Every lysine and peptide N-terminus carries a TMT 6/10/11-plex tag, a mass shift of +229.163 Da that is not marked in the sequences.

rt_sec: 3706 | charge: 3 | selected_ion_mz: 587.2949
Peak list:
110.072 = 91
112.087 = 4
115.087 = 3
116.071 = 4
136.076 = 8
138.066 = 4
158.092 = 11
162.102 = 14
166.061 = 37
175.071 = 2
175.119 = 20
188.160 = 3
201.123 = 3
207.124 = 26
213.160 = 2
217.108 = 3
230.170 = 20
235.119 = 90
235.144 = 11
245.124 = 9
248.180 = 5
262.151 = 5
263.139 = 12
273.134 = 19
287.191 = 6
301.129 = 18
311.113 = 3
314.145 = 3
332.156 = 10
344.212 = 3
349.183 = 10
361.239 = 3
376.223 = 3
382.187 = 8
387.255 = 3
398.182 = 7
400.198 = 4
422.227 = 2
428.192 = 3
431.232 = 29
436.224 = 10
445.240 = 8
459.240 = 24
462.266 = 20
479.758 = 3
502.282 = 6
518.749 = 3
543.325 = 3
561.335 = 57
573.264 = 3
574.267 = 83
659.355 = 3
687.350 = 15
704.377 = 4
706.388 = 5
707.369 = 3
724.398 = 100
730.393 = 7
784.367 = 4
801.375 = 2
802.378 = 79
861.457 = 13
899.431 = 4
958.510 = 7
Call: GGDDLDPHYVLSSR
Chance of being right: 0.99
Other contenders: none close
Monoisotopic mass: 1758.8740 Da; Mass error: -6.3 ppm; Intensity explained: 87%; Backbone bonds with an ion: 13 of 13; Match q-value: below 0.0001; Measured neutral mass: 1758.863 Da; Stretches of unproven order: none
Ions assigned: {"110.072": "immonium H", "112.087": "immonium R-NH3", "136.076": "immonium Y", "158.092": "y1-NH3", "175.071": "int(SS)", "175.119": "y1", "201.123": "int(LS)", "207.124": "int(PH-CO)", "213.160": "int(VL)", "230.170": "tag ion", "235.119": "int(PH)", "235.144": "int(YV-CO)", "245.124": "y2-NH3", "262.151": "y2", "263.139": "int(YV)", "273.134": "int(HY-CO)", "287.191": "b1", "301.129": "int(HY)", "332.156": "y3-NH3", "344.212": "b2", "349.183": "y3", "376.223": "int(YVL)", "398.182": "int(PHY)", "400.198": "int(HYV)", "422.227": "y7-H2O++", "431.232": "y7++", "445.240": "y4-NH3", "459.240": "b3", "462.266": "y4", "479.758": "y8++", "518.749": "b8++", "543.325": "y5-H2O", "561.335": "y5", "574.267": "b4", "659.355": "a5", "687.350": "b5", "706.388": "y6-H2O", "707.369": "y6-NH3", "724.398": "y6", "784.367": "b6-H2O", "802.378": "b6", "861.457": "y7", "899.431": "b7", "958.510": "y8"}

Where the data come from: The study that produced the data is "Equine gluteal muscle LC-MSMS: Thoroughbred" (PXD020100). The material is from Equus caballus. The sample: strain: Thoroughbred; material: gluteus medius muscle; mixed groups: 5 RER-susceptible and 5 control horses in one TMT11 multiplex. Peptides were generated by digestion with trypsin. The instrument was Q Exactive HF.